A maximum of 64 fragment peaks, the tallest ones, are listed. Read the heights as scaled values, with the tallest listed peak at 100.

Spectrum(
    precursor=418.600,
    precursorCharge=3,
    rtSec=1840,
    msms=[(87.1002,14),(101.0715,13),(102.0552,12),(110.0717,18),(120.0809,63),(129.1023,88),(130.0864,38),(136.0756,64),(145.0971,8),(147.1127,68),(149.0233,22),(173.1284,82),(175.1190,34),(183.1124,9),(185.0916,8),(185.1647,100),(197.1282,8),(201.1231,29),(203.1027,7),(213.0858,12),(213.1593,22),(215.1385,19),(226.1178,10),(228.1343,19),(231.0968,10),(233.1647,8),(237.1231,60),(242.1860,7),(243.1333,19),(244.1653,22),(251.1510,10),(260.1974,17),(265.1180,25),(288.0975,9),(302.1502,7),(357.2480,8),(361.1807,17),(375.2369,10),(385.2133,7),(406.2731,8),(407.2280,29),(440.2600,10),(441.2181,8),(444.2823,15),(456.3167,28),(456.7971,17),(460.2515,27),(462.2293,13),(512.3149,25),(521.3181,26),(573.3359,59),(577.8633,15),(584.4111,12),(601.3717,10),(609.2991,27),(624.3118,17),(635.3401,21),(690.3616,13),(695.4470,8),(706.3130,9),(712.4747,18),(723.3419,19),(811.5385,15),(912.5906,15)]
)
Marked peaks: 147.1127 (y1 +K) | 260.1974 (y2 +L) | 456.3167 (y4 +PV) | 584.4111 (y5 +K) | 712.4747 (y6 +Q) | 811.5385 (y7 +V) | 406.2731 (y7++) | 912.5906 (y8 +T) | 456.7971 (y8++) | 521.3181 (y9++ +E) | 577.8633 (y10++ +I) | 213.1593 (b2 +VI) | 129.1023 (y1-H2O) | 130.0864 (y1-NH3) | 242.1860 (y2-H2O) | 695.4470 (y6-NH3) | 512.3149 (y9-H2O++) | 185.1647 (a2) | 101.0715 (Imm-Q) | 102.0552 (Imm-E)
Ranked matches:
- VIETVQKPVLK | very high
Monoisotopic mass: 1252.7755 Da
Share of listed intensity explained: 38%
Cleavages seen: 9 of 10
Organism: Nasonia vitripennis
Stretches of unproven order: P8-V9
Further peaks fit a co-eluting peptide: INFTEGR [z=2] - 175.1190 (y1) | 228.1343 (b2) | 361.1807 (y3) | 462.2293 (y4) | 609.2991 (y5) | 723.3419 (y6)

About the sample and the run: The sample material stems from Nasonia vitripennis. The protease used was trypsin. The data come from Q Exactive HF.